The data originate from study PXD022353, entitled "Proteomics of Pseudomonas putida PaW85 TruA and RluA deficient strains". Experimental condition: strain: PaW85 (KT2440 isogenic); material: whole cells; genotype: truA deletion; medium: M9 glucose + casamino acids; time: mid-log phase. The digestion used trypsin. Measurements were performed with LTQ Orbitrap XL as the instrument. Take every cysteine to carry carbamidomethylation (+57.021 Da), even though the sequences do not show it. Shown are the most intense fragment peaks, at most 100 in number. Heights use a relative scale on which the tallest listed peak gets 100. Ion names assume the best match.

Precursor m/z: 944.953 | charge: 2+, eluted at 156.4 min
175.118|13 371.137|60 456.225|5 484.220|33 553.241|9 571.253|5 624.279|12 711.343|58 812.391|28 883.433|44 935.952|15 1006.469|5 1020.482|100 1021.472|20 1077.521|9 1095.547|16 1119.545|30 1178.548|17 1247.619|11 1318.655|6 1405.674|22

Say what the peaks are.
175.118 [y1 +R], 711.343 [y5], 812.391 [y6 +T], 883.433 [y7 +A], 1020.482 [y8 +H], 1119.545 [y9 +V], 1247.619 [y10 +Q], 1318.655 [y11 +A], 1405.674 [y12 +S], 371.137 [b3 +[Gln->pyro-Glu]-QQM], 484.220 [b4 +L], 571.253 [b5 +S], 1006.469 [b9], 1077.521 [b10 +A], 1178.548 [b11 +T], 553.241 [b5-H2O], 624.279 [b6-H2O], 456.225 [a4], 935.952 [precursor-H2O++]

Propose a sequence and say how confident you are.
[Gln->pyro-Glu]-QQMLSAQVHATPFYER
Reliability: high, 99%
Runners-up: -